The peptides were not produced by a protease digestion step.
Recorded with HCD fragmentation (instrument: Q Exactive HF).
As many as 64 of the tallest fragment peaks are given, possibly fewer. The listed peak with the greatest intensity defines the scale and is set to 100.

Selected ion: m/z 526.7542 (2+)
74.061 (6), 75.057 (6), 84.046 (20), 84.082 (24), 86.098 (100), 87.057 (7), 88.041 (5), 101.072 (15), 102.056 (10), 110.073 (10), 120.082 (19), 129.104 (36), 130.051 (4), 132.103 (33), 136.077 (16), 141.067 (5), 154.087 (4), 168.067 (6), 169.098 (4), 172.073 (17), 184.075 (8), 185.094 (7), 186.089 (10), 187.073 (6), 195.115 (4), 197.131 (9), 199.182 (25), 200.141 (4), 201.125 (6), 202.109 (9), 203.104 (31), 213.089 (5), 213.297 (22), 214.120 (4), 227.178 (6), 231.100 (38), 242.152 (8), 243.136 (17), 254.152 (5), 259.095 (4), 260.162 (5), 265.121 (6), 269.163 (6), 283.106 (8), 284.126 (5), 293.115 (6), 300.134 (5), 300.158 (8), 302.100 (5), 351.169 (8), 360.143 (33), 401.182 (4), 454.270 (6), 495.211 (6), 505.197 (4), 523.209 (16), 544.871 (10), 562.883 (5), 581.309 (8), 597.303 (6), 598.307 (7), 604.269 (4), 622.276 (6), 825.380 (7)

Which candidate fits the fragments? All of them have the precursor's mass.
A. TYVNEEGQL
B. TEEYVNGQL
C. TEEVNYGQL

Answer: B
b and y ion matches: 3 for A, 6 for B and 4 for C.

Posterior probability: 0.99
Fragment assignments: a1 74.061, immonium E-18 84.046, immonium L/I 86.098, immonium N 87.057, immonium Q 101.072, immonium E 102.056, y1 132.103, immonium Y 136.077, internal-NG 172.073, internal-GQ 186.089, a2 203.104, b2-18 213.089, internal-VN 214.120, b2 231.100, y2-18 242.152, y2-17 243.136, internal-EE 259.095, y2 260.162, internal-EY-28 265.121, internal-EY 293.115, internal-NGQ 300.134, y3-17 300.158, b3 360.143, a4 495.211, b4-18 505.197, b4 523.209, b5-18 604.269, b5 622.276